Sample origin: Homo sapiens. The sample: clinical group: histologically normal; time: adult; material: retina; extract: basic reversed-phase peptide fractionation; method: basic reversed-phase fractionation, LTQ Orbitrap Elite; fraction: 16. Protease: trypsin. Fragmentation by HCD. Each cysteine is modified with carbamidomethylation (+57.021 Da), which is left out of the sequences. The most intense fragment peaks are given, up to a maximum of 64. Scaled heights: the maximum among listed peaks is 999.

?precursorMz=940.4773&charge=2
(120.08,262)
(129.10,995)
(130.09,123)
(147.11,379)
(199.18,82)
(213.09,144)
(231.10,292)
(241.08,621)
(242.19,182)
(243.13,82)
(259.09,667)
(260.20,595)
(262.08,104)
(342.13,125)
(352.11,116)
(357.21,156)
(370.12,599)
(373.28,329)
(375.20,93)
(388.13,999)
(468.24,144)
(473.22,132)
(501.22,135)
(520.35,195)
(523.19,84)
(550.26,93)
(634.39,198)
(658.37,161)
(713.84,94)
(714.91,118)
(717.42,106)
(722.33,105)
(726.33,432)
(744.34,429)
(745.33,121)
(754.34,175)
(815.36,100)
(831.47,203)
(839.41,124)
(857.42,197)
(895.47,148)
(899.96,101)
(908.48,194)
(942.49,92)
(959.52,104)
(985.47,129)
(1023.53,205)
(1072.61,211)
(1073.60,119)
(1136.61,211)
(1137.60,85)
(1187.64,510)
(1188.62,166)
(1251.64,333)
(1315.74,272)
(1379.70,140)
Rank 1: EEELKDIQNM[Oxidation]NFLLK (confidence 99%)
PTMs: oxidation on M10; Chemical formula: C82H134N20O28S; Precursor error: +0.2 ppm; Matched intensity: 84%; Cleavages seen: 13 of 14; Organism: Homo sapiens; Measured neutral mass: 1878.940 Da; Order not fixed by the main ion series: none
Interpreted peaks:
120.08: F immonium
129.10: y1-H2O
130.09: y1-NH3
147.11: y1
231.10: a2
241.08: b2-H2O
242.19: y2-H2O
243.13: internal-EL
259.09: b2
260.20: y2
262.08: internal-NM[Oxidation]
357.21: internal-LKD
370.12: b3-H2O
373.28: y3
375.20: internal-NFL
388.13: b3
473.22: a4
501.22: b4
520.35: y4
523.19: internal-NM[Oxidation]NF
550.26: b9(2+)
634.39: y5
717.42: y6-CH4SO
726.33: b6-H2O
744.34: b6
745.33: b12-H2O(2+)
754.34: b12(2+)
831.47: y7-CH4SO
839.41: b7-H2O
857.42: b7
895.47: y7
908.48: precursor-CH4SO(2+)
1023.53: y8
1072.61: y9-CH4SO
1136.61: y9
1187.64: y10-CH4SO
1251.64: y10
1315.74: y11-CH4SO